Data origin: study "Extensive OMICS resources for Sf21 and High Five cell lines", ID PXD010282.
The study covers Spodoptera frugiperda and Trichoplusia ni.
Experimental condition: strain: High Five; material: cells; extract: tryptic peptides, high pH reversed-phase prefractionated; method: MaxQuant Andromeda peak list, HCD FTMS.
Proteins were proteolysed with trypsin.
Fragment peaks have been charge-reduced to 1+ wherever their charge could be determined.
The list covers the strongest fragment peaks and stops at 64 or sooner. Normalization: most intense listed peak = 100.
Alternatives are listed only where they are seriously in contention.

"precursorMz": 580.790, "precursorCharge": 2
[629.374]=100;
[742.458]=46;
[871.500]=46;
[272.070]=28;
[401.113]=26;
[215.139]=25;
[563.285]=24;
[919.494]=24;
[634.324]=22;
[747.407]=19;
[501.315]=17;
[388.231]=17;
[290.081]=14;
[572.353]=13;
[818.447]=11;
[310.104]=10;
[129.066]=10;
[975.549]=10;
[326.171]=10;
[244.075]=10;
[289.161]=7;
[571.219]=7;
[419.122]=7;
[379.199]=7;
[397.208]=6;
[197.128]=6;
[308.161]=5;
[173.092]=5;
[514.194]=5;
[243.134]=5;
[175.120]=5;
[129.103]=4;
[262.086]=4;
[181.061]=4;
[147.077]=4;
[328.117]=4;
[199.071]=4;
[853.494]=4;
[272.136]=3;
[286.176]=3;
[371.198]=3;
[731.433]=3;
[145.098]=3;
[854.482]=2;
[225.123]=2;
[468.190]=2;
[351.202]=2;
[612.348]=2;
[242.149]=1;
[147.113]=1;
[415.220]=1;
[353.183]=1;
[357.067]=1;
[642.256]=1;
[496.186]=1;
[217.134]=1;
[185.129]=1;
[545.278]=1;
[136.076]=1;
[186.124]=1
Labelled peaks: 129.066 int GA; 175.120 y1; 185.129 int AI; 215.139 int EL-28; 225.123 int EL-18; 242.149 int LGA; 243.134 int EL; 262.086 a2; 272.070 b2-18; 272.136 y2-17; 289.161 y2; 290.081 b2; 388.231 y3; 401.113 b3-18; 419.122 b3; 501.315 y4; 514.194 b4-18; 571.219 b5-18; 572.353 y5; 612.348 y6-17; 629.374 y6; 642.256 b6-18; 742.458 y7; 853.494 y8-18; 854.482 y8-17; 871.500 y8
Rank 1: EC[Carbamidomethyl]ELGAIVNR (99%)
PTMs: carbamidomethylation on C2
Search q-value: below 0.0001
Residues whose order the peaks leave open: E1-C2